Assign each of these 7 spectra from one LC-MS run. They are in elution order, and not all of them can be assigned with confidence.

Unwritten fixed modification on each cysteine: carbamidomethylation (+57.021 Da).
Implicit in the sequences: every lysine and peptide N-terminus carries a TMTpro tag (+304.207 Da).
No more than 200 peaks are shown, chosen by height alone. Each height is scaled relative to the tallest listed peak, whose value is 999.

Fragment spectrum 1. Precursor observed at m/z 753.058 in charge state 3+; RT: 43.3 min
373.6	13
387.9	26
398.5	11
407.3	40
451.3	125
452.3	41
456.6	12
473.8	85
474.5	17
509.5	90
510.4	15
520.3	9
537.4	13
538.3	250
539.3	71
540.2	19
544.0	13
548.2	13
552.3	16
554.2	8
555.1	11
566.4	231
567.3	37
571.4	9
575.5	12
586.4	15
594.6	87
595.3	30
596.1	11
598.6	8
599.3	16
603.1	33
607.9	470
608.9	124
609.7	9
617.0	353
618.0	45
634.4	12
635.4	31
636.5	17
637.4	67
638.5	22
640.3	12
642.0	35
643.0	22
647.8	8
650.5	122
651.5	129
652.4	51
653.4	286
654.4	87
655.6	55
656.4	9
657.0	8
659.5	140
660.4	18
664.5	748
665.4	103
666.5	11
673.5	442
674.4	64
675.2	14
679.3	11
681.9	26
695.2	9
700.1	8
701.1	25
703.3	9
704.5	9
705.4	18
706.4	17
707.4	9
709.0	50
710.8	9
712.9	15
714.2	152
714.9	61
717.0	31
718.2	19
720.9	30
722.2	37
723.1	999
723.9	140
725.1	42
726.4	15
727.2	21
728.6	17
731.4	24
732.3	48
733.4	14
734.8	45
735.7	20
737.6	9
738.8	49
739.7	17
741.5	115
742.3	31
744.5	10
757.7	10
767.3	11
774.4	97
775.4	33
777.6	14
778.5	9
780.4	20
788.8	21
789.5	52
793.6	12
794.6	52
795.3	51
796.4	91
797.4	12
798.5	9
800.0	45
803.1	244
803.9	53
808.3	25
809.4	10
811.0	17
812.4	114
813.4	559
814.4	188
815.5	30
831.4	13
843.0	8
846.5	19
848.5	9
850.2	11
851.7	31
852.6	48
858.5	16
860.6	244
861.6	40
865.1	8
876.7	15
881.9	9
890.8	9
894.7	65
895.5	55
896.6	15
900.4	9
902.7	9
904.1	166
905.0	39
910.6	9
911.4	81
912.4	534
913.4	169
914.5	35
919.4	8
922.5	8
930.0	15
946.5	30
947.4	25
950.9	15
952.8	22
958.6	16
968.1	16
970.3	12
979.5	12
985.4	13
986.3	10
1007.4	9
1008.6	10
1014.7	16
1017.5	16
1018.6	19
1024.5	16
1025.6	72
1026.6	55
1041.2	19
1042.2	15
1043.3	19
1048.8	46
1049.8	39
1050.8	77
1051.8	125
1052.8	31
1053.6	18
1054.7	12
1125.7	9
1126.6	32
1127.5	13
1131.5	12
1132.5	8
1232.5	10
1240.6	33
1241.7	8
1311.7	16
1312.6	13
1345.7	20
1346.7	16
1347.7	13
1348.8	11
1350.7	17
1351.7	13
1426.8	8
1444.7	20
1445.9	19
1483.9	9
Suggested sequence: FNAHGDANTIVCN(+0.98)SK
Posterior probability: 99%
Intensity explained: 60%
Fragment matches: 451.3 [y1]; 538.3 [y2]; 653.4 [y3]; 813.4 [y4]; 912.4 [y5]; 1025.6 [y6]; 1126.6 [y7]; 1240.6 [y8]; 637.4 [b3]; 774.4 [b4]; 946.5 [b6]; 473.8 [b6²⁺]; 509.5 [b7²⁺]; 617.0 [b9²⁺]; 1345.7 [b10]; 673.5 [b10²⁺]; 1444.7 [b11]; 723.1 [b11²⁺]; 803.1 [b12²⁺]; 860.6 [b13²⁺]; 904.1 [b14²⁺]; 635.4 [y3-H2O]; 796.4 [y4-NH3]; 607.9 [b9-H2O²⁺]; 664.5 [b10-H2O²⁺]; 566.4 [b2 or b8²⁺]; 714.2 [y10²⁺ or b11-H2O²⁺]; 539.3 [y2 M+1]; 636.5 [y3-H2O M+1]; 638.5 [b3 M+1]; 654.4 [y3 M+1]; 775.4 [b4 M+1]; 797.4 [y4-NH3 M+1]; 913.4 [y5 M+1]; 1026.6 [y6 M+1]; 1127.5 [y7 M+1]; 1241.7 [y8 M+1]; 1346.7 [b10 M+1]; 1445.9 [b11 M+1]

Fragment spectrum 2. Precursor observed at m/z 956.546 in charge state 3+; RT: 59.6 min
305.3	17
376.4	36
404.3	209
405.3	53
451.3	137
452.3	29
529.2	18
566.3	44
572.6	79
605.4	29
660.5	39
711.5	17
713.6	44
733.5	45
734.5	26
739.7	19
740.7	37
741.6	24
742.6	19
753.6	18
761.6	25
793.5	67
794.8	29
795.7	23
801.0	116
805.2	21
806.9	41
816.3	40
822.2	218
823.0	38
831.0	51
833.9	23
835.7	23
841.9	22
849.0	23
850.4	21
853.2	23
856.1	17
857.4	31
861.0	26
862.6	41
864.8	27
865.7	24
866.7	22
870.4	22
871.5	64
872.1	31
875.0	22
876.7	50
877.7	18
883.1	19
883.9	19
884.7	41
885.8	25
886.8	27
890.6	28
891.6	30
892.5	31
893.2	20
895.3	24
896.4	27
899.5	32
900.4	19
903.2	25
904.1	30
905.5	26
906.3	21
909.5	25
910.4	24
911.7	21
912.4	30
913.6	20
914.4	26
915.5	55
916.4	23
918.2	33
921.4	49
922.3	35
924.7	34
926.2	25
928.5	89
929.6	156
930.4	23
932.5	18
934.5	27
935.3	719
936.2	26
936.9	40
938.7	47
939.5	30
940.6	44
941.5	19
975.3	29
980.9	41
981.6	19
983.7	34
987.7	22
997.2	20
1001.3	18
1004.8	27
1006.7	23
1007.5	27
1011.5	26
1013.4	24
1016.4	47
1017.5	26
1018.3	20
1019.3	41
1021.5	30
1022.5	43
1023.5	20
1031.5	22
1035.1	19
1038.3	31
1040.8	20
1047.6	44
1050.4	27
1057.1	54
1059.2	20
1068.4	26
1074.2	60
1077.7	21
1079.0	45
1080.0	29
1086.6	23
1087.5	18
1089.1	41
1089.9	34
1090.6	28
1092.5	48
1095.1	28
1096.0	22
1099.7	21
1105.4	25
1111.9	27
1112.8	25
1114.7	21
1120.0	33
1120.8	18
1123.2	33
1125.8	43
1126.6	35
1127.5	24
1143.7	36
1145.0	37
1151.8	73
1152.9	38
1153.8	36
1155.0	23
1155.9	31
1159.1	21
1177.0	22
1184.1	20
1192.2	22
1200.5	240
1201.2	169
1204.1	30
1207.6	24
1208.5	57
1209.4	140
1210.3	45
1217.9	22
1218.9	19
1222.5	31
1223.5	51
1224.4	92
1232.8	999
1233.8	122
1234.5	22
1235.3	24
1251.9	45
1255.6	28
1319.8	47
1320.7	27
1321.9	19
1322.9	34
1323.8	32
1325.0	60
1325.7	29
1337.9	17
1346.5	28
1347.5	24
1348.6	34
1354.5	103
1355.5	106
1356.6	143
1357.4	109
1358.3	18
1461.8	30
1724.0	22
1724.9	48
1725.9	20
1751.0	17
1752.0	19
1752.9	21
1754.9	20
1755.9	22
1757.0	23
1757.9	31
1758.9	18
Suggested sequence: VPPIKPN(+0.98)AGEESVM(+15.99)NLDK
Posterior probability: 85%
Intensity explained: 25%
Fragment matches: 451.3 [y1]; 566.3 [y2]; 793.5 [y4]; 940.6 [y5]; 1255.6 [y8]; 1724.9 [y13]; 1232.8 [y17²⁺]; 822.2 [y17³⁺]; 404.3 [b1]; 1209.4 [b17²⁺]; 1200.5 [b17-H2O²⁺ or b17-NH3²⁺]; 405.3 [b1 M+1]; 452.3 [y1 M+1]; 941.5 [y5 M+1]; 1725.9 [y13 M+1]

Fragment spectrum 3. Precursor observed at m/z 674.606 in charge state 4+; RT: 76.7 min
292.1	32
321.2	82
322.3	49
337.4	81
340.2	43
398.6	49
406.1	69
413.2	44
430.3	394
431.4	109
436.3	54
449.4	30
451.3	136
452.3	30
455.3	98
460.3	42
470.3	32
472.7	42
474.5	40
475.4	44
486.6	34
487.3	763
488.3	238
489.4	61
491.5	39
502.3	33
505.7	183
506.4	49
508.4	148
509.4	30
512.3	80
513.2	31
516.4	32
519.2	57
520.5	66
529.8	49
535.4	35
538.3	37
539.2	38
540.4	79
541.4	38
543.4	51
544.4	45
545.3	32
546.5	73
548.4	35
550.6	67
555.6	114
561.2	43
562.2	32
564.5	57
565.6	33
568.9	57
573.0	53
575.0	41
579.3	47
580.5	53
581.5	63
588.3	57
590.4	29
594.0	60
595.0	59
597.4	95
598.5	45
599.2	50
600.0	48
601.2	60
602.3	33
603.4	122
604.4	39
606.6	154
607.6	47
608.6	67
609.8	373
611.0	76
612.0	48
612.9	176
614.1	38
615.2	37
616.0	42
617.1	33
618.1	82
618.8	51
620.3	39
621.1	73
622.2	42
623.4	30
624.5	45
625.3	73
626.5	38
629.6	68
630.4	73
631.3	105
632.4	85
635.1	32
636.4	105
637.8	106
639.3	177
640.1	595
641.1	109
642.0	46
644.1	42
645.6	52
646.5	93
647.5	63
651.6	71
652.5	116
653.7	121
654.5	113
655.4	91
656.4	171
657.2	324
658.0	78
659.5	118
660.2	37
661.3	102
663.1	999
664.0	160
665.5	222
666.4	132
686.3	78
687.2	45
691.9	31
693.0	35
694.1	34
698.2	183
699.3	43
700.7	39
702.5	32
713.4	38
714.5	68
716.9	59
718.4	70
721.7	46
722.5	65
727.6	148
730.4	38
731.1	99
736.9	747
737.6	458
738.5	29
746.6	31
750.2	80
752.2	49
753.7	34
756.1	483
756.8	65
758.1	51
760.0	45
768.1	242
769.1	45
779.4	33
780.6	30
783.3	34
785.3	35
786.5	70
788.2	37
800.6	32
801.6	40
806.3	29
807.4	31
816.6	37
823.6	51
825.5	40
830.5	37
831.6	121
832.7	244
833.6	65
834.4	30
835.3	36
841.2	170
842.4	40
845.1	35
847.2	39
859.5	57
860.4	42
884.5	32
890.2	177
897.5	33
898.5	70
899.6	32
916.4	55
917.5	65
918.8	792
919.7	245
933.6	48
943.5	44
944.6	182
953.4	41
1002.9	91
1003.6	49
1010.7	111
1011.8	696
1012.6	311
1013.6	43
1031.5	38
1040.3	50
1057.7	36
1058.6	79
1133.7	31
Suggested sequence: DKEETLPLEDGWWGPGTR with an M+1 precursor
Posterior probability: 99%
Intensity explained: 27%
Fragment matches: 430.3 [y4]; 487.3 [y5]; 337.4 [y6²⁺]; 916.4 [y8]; 637.8 [y11²⁺]; 606.6 [b5²⁺]; 663.1 [b6²⁺]; 768.1 [b8²⁺]; 832.7 [b9²⁺]; 890.2 [b10²⁺]; 918.8 [b11²⁺]; 1011.8 [b12²⁺]; 656.4 [y6-NH3]; 431.4 [y4 M+1]; 488.3 [y5 M+1]

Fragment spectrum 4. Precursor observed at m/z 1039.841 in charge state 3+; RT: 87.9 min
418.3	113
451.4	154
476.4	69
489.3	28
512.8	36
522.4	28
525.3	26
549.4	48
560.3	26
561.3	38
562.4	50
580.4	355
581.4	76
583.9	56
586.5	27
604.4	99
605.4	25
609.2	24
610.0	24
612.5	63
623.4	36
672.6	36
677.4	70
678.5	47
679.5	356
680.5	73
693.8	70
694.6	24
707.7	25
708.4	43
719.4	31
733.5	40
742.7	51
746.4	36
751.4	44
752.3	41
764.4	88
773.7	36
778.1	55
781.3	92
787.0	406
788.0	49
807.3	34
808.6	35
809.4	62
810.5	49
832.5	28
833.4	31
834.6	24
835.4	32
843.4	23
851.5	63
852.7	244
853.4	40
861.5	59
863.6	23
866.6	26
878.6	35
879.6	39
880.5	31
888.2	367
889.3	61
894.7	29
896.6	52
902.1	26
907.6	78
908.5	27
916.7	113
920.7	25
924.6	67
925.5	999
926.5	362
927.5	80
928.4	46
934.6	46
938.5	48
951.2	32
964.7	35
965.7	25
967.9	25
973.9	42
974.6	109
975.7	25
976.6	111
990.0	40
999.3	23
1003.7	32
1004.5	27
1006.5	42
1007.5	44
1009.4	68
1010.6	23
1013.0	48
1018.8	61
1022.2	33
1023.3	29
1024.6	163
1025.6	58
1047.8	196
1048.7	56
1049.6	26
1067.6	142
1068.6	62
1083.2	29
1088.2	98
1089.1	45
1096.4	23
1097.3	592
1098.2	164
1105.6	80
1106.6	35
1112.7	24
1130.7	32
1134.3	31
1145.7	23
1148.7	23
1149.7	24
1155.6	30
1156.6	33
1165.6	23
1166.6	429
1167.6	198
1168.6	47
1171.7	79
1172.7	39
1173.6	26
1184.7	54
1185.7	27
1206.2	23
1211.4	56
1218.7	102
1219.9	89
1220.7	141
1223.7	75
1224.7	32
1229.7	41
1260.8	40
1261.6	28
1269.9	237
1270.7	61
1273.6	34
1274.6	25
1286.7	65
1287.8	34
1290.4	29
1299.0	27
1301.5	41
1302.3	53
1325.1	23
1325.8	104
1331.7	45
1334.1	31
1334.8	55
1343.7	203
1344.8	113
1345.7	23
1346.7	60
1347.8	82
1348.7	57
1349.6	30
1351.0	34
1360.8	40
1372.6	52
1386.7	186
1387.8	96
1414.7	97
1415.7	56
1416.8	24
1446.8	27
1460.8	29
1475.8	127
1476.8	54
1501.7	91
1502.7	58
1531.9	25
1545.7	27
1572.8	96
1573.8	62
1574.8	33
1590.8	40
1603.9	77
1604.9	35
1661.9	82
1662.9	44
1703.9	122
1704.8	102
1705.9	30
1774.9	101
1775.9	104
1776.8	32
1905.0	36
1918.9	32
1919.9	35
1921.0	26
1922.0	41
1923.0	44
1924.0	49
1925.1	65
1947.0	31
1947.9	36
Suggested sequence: IMQSSSEVGYDAMAGDFVN(+0.98)MVEK
Posterior probability: 95%
Intensity explained: 57%
Fragment matches: 451.4 [y1]; 580.4 [y2]; 679.5 [y3]; 925.5 [y5]; 1024.6 [y6]; 1171.7 [y7]; 1286.7 [y8]; 1343.7 [y9]; 1414.7 [y10]; 1545.7 [y11]; 976.6 [y15²⁺]; 418.3 [b1]; 549.4 [b2]; 677.4 [b3]; 851.5 [b5]; 938.5 [b6]; 1067.6 [b7]; 1166.6 [b8]; 1223.7 [b9]; 1386.7 [b10]; 1501.7 [b11]; 1572.8 [b12]; 787.0 [b12²⁺]; 1703.9 [b13]; 852.7 [b13²⁺]; 1774.9 [b14]; 888.2 [b14²⁺]; 916.7 [b15²⁺]; 1947.0 [b16]; 1047.8 [b17²⁺]; 1097.3 [b18²⁺]; 1219.9 [b20²⁺]; 1269.9 [b21²⁺]; 562.4 [y2-H2O]; 1148.7 [b8-H2O]; 1088.2 [b18-H2O²⁺]; 764.4 [b4 or y11-H2O²⁺]; 581.4 [y2 M+1]; 680.5 [y3 M+1]; 926.5 [y5 M+1]; 1025.6 [y6 M+1]; 1068.6 [b7 M+1]; 1167.6 [b8 M+1]; 1172.7 [y7 M+1]; 1224.7 [b9 M+1]; 1287.8 [y8 M+1]; 1344.8 [y9 M+1]; 1387.8 [b10 M+1]; 1415.7 [y10 M+1]; 1502.7 [b11 M+1]; 1573.8 [b12 M+1]; 1704.8 [b13 M+1]; 1775.9 [b14 M+1]; 1947.9 [b16 M+1]

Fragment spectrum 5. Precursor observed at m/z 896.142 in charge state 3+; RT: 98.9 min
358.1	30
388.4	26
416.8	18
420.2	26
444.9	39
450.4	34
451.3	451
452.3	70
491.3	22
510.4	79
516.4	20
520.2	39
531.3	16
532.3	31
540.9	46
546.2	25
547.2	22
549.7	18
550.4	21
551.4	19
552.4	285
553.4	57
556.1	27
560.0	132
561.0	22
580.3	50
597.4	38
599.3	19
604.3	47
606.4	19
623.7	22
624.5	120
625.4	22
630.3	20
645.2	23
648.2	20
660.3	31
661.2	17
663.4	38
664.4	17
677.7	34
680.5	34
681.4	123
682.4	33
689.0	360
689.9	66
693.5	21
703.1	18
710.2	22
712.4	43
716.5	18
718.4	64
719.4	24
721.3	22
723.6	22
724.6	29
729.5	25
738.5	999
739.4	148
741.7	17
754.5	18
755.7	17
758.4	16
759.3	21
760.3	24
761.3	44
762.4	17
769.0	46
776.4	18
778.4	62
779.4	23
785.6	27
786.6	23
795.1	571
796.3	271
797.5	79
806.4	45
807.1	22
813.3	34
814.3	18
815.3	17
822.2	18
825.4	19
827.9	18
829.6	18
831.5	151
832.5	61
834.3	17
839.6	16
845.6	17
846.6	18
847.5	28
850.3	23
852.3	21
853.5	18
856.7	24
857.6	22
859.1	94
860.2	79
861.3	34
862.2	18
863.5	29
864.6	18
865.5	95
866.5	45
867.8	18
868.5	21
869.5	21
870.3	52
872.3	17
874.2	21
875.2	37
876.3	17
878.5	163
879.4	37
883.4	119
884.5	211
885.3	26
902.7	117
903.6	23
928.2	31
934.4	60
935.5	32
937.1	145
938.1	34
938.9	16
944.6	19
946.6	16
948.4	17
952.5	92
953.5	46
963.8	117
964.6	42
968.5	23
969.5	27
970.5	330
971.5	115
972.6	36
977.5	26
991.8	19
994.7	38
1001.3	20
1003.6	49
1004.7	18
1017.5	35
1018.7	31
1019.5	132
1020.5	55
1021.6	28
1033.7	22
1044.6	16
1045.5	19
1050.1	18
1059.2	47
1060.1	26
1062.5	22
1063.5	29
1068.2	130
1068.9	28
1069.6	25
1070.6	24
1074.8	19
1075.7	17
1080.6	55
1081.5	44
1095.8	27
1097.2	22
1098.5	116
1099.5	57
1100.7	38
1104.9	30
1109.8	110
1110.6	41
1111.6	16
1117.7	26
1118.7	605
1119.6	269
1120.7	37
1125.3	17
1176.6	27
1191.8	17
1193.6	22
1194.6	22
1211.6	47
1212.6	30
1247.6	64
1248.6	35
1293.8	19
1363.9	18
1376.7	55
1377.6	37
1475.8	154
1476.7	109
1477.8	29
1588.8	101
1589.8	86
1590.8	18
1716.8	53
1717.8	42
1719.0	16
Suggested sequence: N(+0.98)ALNIGMVEEVLQSSDETK
Posterior probability: 75%
Not ruled out: NALN(+0.98)IGMVEEVLQSSDETK - 20%
Too few site-determining ions to place the modification firmly.
Fragment matches, taking the likeliest candidate: 451.3 [y1]; 552.4 [y2]; 681.4 [y3]; 883.4 [y5]; 970.5 [y6]; 1211.6 [y8]; 420.2 [b1]; 491.3 [b2]; 604.3 [b3]; 718.4 [b4]; 831.5 [b5]; 1019.5 [b7]; 560.0 [b8²⁺]; 1247.6 [b9]; 624.5 [b9²⁺]; 1376.7 [b10]; 689.0 [b10²⁺]; 1475.8 [b11]; 738.5 [b11²⁺]; 1588.8 [b12]; 795.1 [b12²⁺]; 1716.8 [b13]; 859.1 [b13²⁺]; 902.7 [b14²⁺]; 1068.2 [b17²⁺]; 1118.7 [b18²⁺]; 663.4 [y3-H2O]; 778.4 [y4-H2O]; 865.5 [y5-H2O]; 952.5 [y6-H2O]; 1080.6 [y7-H2O]; 937.1 [b15-H2O²⁺]; 1109.8 [b18-H2O²⁺]; 1098.5 [y7 or y17²⁺]; 452.3 [y1 M+1]; 553.4 [y2 M+1]; 664.4 [y3-H2O M+1]; 682.4 [y3 M+1]; 719.4 [b4 M+1]; 832.5 [b5 M+1]; 971.5 [y6 M+1]; 1020.5 [b7 M+1]; 1212.6 [y8 M+1]; 1248.6 [b9 M+1]; 1377.6 [b10 M+1]; 1476.7 [b11 M+1]; 1589.8 [b12 M+1]; 1717.8 [b13 M+1]

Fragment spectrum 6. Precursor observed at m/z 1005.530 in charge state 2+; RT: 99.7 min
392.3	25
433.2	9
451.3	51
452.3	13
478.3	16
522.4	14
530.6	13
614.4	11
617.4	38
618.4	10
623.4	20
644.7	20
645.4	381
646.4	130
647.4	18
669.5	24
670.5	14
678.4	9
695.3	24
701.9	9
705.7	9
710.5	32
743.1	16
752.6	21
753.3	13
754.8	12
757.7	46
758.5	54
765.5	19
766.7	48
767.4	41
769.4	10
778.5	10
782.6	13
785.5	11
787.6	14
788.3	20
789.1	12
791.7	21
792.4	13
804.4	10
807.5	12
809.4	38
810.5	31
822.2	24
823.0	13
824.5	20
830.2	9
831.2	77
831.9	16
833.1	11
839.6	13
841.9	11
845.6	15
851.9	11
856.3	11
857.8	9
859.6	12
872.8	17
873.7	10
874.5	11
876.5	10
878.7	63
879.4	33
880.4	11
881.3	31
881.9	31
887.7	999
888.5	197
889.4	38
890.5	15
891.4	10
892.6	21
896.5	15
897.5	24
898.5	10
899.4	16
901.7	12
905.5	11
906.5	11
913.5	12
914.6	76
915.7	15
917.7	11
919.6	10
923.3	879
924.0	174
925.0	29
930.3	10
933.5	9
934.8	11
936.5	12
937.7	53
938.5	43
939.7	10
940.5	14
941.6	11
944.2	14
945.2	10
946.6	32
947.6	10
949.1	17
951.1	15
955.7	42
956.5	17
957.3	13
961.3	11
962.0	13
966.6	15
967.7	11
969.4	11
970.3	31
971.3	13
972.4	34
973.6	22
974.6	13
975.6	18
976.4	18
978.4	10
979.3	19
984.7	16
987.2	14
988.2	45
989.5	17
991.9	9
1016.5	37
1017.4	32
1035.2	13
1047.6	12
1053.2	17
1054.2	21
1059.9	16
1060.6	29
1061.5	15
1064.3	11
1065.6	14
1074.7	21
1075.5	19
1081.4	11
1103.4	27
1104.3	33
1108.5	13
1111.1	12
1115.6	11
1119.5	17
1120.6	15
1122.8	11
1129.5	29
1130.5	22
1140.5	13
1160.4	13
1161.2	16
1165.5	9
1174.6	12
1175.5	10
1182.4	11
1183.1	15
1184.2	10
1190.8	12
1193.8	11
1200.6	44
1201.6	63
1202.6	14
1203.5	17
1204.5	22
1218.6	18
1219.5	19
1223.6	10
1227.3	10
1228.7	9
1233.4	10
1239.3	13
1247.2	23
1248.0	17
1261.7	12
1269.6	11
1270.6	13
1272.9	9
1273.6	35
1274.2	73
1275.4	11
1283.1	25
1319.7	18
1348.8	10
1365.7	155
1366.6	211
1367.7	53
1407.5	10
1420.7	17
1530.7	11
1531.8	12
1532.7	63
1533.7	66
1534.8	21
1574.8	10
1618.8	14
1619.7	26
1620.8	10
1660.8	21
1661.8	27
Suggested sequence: SGPVPGFQEDTLQLAF
Posterior probability: 80%
Fragment matches: 1365.7 [y12]; 392.3 [b1]; 645.4 [b4]; 946.6 [b7]; 1074.7 [b8]; 1532.7 [b12]; 1660.8 [b13]; 617.4 [a4]; 646.4 [b4 M+1]; 947.6 [b7 M+1]; 1533.7 [b12 M+1]

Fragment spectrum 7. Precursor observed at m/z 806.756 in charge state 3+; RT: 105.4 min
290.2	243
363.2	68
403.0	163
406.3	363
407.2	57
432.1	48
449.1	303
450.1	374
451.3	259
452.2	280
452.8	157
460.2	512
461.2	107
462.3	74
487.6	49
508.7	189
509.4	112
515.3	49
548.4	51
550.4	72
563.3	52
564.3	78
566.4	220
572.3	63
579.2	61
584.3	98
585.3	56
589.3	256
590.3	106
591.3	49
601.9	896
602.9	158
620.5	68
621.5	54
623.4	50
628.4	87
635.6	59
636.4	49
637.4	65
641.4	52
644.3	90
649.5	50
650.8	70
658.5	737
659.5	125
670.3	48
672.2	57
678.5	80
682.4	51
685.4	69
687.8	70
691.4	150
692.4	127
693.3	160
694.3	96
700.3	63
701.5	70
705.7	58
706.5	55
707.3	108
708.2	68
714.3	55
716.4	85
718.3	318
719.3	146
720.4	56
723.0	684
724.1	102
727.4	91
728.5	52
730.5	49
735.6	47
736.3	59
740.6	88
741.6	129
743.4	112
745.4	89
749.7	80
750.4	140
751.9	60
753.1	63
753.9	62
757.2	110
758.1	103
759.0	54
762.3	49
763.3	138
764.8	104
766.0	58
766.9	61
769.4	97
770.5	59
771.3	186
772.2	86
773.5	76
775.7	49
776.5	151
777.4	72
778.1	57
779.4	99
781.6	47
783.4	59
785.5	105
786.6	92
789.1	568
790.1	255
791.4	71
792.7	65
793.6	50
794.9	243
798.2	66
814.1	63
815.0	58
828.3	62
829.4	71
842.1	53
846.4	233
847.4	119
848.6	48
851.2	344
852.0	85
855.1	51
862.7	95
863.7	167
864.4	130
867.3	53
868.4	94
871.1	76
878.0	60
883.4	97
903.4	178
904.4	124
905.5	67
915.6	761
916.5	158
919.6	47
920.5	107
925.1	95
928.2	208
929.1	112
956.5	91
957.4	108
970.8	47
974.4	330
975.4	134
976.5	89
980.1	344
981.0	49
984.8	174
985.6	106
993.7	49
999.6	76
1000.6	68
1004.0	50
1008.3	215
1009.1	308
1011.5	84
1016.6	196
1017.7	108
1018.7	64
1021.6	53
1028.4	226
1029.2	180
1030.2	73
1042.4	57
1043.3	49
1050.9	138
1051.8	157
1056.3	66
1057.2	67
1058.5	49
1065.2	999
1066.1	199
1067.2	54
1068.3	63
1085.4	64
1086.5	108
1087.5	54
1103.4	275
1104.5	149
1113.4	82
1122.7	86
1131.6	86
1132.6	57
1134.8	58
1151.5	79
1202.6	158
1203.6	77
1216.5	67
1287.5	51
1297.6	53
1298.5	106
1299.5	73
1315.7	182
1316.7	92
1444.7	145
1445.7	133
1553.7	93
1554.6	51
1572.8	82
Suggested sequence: TPMGIVLDALEQQEEGIN(+0.98)R
Posterior probability: 95%
Intensity explained: 41%
Fragment matches: 290.2 [y2]; 460.2 [y4]; 589.3 [y5]; 718.3 [y6]; 846.4 [y7]; 974.4 [y8]; 1103.4 [y9]; 1216.5 [y10]; 1287.5 [y11]; 644.3 [y11²⁺]; 864.4 [y15²⁺]; 406.3 [b1]; 691.4 [b4]; 903.4 [b6]; 1016.6 [b7]; 1131.6 [b8]; 1202.6 [b9]; 601.9 [b9²⁺]; 1315.7 [b10]; 658.5 [b10²⁺]; 723.0 [b11²⁺]; 1572.8 [b12]; 851.2 [b13²⁺]; 915.6 [b14²⁺]; 980.1 [b15²⁺]; 1065.2 [b17²⁺]; 1122.7 [b18²⁺]; 572.3 [y5-NH3]; 700.3 [y6-H2O]; 828.3 [y7-H2O]; 829.4 [y7-NH3]; 957.4 [y8-NH3]; 776.5 [a5]; 407.2 [b1 M+1]; 461.2 [y4 M+1]; 590.3 [y5 M+1]; 719.3 [y6 M+1]; 847.4 [y7 M+1]; 904.4 [b6 M+1]; 975.4 [y8 M+1]; 1017.7 [b7 M+1]; 1104.5 [y9 M+1]; 1132.6 [b8 M+1]; 1203.6 [b9 M+1]; 1316.7 [b10 M+1]

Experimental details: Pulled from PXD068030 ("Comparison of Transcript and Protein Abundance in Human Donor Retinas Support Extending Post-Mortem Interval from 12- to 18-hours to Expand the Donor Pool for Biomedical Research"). The origin of the sample is Homo sapiens. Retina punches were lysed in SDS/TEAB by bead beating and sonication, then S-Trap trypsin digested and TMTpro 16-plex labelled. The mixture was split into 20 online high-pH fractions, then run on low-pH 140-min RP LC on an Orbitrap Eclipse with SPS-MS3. Digest: trypsin. Mass spectrometer Orbitrap Eclipse, fragmentation CID. The fragment scans are low resolution (about ±0.5 m/z).